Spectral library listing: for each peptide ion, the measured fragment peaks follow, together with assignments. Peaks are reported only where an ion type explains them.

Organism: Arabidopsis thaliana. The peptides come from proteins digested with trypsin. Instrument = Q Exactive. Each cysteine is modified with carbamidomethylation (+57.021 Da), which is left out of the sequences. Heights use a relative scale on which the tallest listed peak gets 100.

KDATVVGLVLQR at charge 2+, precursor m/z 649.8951
398.202	8	b4-H2O
497.273	11	b5-H2O
614.349	10	b6
628.417	8	y5
640.888	24	precursor-H2O^2+
685.436	73	y6
784.507	100	y7
883.576	49	y8
984.624	40	y9
1055.660	62	y10
1170.687	89	y11
Match probability: 0.99